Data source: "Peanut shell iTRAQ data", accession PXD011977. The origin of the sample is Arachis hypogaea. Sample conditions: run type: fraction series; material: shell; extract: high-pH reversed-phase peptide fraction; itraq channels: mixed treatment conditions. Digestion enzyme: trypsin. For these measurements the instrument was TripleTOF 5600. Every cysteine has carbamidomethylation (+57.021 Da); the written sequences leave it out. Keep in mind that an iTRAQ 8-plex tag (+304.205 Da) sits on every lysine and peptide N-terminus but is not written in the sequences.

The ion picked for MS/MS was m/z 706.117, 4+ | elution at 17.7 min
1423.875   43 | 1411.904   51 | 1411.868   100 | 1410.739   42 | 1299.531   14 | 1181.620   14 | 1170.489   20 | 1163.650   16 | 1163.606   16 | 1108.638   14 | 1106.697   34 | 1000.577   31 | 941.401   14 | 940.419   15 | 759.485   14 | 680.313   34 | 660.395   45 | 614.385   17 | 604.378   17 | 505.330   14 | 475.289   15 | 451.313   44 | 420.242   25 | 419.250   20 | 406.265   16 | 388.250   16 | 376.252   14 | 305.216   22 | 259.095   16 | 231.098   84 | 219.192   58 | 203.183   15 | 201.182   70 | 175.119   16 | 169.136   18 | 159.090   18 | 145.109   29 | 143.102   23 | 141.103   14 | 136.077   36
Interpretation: DMEMETEEVPVEASGKK (high, 99%)
Mods: only the fixed ones
Chemical formula: C99[13C]21H201N28[15N]3O41S2
Monoisotopic mass: 2820.4653 Da
Observed mass: 2820.439 Da
Residues the ladder does not order: M2-E3, M4-E5, T6-E7, P10-V11, E12-K16
Fragment assignments: 420.242 b1+; 451.313 y1+; 475.289 y8+++; 505.330 y4-H2O++; 614.385 y6++; 680.313 b3+; 940.419 b5+; 1170.489 b7+; 1299.531 b8+; 1423.875 y8+